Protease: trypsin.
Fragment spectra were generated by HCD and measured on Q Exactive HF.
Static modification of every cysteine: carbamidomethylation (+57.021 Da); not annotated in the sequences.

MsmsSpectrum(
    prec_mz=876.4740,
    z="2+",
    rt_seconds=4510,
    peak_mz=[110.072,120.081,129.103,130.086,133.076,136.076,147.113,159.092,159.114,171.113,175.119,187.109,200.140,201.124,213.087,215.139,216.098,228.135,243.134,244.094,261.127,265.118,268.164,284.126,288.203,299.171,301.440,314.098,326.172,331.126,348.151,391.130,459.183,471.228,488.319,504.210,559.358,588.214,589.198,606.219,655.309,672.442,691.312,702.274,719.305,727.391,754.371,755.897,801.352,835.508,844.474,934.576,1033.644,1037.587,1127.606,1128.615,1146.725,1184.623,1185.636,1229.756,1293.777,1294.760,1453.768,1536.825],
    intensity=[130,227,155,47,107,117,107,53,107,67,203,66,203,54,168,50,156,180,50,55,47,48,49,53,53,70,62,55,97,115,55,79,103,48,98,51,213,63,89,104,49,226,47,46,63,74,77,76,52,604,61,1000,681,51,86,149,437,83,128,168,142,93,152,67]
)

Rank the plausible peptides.
#1 TNDQM(ox)LVVYLASLIR 0.99

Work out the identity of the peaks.
175.119,y1+ +R
288.203,y2+ +I
488.319,y4+ +SL
559.358,y5+ +A
672.442,y6+ +L
835.508,y7+ +Y
934.576,y8+ +V
1033.644,y9+ +V
1146.725,y10+ +L
1293.777,y11+ +M(ox)
216.098,b2+ +TN
331.126,b3+ +D
459.183,b4+ +Q
606.219,b5+ +M(ox)
719.305,b6+ +L
314.098,b3-NH3+
588.214,b5-H2O+
589.198,b5-NH3+
655.309,b6-CH4SO+
702.274,b6-NH3+
754.371,b7-CH4SO+
801.352,b7-NH3+
691.312,a6+
844.474,precursor-CH4SO++
201.124,internal-SL
244.094,internal-DQ
261.127,internal-M(ox)L
391.130,internal-DQM(ox)
504.210,internal-DQM(ox)L
136.076,immonium Y

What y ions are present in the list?
y1, y2, y4, y5, y6, y7, y8, y9, y10 and y11.

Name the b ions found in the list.
b2, b3, b4, b5 and b6.

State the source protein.
26S proteasome non-ATPase regulatory subunit 7 (psmd7, Q7ZYX7), residues 253 to 267.